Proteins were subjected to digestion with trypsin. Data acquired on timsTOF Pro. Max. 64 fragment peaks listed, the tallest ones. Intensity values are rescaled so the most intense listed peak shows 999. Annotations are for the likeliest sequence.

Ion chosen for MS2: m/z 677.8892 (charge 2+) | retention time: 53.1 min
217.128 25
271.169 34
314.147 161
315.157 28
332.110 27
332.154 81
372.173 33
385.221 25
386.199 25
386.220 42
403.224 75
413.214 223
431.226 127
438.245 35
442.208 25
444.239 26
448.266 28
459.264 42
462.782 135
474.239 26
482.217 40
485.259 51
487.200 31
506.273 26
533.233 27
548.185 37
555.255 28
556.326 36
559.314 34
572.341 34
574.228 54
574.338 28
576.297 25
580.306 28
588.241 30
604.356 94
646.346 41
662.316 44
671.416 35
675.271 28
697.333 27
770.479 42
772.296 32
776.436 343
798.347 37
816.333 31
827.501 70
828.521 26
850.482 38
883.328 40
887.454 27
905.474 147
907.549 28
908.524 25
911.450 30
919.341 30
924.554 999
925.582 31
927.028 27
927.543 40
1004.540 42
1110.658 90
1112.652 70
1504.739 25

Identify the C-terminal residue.
R (arginine).

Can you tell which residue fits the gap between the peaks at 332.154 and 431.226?
The spacing comes out at 99.072. That corresponds to valine (V), residue mass 99.068.

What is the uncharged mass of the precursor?
Taking the proton mass 1.00728 off the m/z and then multiplying by 2 gives 1353.764 Da.

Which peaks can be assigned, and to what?
459.264 -> y4+ | 572.341 -> y5+ +I | 671.416 -> y6+ +V | 770.479 -> y7+ +V | 827.501 -> y8+ +G | 924.554 -> y9+ +P | 462.782 -> y9++ | 1110.658 -> y11+ +SV | 604.356 -> y12++ +P | 332.154 -> b3+ +FPS | 431.226 -> b4+ +V | 314.147 -> b3-H2O+ | 413.214 -> b4-H2O+ | 217.128 -> a2+

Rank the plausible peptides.
FPSVPGVVIQGVR
P(correct): 0.99
Alternatives: n/a

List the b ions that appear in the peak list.
b3 and b4.

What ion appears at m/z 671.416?
mz=671.416; ion=y6+; description=the last 6 residues (VIQGVR), charge 1+